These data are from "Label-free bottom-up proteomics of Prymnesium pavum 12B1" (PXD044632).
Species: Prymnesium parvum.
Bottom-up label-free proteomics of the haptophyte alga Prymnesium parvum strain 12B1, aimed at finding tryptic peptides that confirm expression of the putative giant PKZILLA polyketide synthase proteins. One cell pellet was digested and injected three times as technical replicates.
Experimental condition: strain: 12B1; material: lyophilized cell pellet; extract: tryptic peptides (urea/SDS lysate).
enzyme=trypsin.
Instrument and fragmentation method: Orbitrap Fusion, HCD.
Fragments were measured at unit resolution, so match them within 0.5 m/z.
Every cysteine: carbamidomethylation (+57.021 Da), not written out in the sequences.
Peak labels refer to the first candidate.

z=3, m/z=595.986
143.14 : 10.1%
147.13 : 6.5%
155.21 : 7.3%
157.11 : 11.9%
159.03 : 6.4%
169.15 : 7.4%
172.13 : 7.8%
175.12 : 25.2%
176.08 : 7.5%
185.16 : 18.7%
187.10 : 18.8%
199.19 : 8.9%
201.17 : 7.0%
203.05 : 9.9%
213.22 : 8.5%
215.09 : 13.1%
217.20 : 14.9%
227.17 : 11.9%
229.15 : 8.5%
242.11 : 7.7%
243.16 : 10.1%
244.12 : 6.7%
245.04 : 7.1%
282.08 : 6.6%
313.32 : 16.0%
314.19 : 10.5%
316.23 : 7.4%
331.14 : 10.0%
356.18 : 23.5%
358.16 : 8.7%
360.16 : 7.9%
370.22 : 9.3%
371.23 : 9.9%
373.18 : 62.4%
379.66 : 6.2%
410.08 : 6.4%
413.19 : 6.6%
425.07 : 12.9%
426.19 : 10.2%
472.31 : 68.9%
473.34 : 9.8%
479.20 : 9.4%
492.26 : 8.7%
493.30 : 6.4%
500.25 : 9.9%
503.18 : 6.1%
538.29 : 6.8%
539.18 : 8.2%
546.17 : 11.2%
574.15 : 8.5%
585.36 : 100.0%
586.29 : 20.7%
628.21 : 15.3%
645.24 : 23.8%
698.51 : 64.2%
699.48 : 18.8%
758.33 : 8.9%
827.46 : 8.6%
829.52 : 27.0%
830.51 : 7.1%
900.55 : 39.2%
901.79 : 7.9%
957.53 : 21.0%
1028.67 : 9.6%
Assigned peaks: 157.11: y1-H2O; 175.12: y1; 187.10: a2 or y3++; 215.09: b2; 356.18: y3-NH3; 373.18: y3; 379.66: b8++; 472.31: y4; 473.34: y4 M+1; 479.20: b10++; 503.18: b5; 574.15: b6; 585.36: y5; 586.29: y5 M+1; 645.24: b7; 698.51: y6; 758.33: b8; 829.52: y7; 830.51: y7 M+1; 900.55: y8; 957.53: b10; 1028.67: y9
Likeliest peptide: VDSSNAAIQAMILVPTR
Posterior probability: 99%
Elemental formula: C76H132N22O25S
Theoretical neutral mass: 1784.9455 Da
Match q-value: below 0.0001
From protein: RNA helicase (AB1Y20_017100, A0AB34IBQ4)
Location: 204-220
Organism: Prymnesium parvum
Observed mass: 1784.936 Da